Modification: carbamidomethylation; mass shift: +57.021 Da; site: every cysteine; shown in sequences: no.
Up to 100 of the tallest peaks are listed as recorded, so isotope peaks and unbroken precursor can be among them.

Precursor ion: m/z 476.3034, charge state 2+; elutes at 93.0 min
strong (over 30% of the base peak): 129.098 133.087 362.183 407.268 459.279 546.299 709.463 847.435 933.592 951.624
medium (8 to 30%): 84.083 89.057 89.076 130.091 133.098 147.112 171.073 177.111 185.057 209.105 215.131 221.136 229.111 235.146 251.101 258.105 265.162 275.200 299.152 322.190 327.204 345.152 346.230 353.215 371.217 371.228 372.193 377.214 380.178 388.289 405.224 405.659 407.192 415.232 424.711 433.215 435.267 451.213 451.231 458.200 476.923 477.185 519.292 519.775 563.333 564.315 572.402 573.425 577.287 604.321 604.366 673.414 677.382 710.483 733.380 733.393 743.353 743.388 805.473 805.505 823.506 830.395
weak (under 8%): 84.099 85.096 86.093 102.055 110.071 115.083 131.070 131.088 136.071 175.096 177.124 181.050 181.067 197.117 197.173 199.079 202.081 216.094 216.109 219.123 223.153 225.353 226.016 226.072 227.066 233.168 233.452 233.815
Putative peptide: ELHALIKK (99%)
PTMs: none
Formula: C44H78N12O11
Theoretical neutral mass: 950.5913 Da
Precursor error: +1.0 ppm
Matched intensity: 21%
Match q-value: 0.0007
Neutral mass: 950.592 Da
Fragment annotation: 86.093 -> imm L/I; 102.055 -> a1; 110.071 -> imm H; 129.098 -> y1-18; 130.091 -> y1-17; 147.112 -> y1; 215.131 -> a2; 275.200 -> y2; 362.183 -> b3-18; 380.178 -> b3; 388.289 -> y3; 433.215 -> b4-18; 451.231 -> b4; 546.299 -> b5-18; 564.315 -> b5; 572.402 -> y5; 677.382 -> b6; 709.463 -> y6; 805.505 -> b7

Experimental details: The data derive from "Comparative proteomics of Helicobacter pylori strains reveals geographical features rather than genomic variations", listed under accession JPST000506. The sample: organism: Helicobacter pylori. Digestion: trypsin.